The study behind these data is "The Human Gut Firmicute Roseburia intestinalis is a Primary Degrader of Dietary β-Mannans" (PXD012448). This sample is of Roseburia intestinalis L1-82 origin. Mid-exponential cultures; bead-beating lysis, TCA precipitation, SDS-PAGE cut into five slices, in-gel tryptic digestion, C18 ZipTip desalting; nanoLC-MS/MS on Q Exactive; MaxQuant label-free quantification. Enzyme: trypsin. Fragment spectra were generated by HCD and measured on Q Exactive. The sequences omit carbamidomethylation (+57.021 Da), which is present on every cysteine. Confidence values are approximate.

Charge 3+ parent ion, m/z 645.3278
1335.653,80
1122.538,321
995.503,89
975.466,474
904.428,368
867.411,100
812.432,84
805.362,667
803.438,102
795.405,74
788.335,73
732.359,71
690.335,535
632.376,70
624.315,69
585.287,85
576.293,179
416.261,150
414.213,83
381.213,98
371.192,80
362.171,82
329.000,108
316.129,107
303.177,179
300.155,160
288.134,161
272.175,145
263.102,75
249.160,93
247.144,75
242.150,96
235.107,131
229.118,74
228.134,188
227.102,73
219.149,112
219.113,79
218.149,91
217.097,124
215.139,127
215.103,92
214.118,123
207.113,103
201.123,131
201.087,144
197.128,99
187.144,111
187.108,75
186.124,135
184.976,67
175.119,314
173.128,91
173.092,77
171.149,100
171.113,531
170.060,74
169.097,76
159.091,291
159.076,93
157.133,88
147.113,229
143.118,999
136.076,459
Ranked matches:
  GIEWINVFAVDNCLQR, 99%
Chemical formula: C86H132N24O25S; Monoisotopic mass: 1932.9516 Da; Share of listed intensity explained: 64%; Backbone bonds with an ion: 12 of 15; Measured neutral mass: 1932.962 Da
Peak identities: 175.119 -> y1, 303.177 -> y2, 416.261 -> y3, 576.293 -> y4, 690.335 -> y5, 805.362 -> y6, 904.428 -> y7, 975.466 -> y8, 1122.538 -> y9, 1335.653 -> y11, 171.113 -> b2, 300.155 -> b3, 812.432 -> b7, 788.335 -> y6-NH3, 795.405 -> b7-NH3, 143.118 -> a2, 186.124 -> internal NV-CO, 187.108 -> internal VD-CO, 214.118 -> internal NV, 215.103 -> internal VD, 219.113 -> internal FA, 219.149 -> internal VF-CO, 228.134 -> internal IN, 242.150 -> internal LQ, 247.144 -> internal VF, 288.134 -> internal EW-CO, 316.129 -> internal EW, 414.213 -> internal WIN, 159.091 -> imm(W)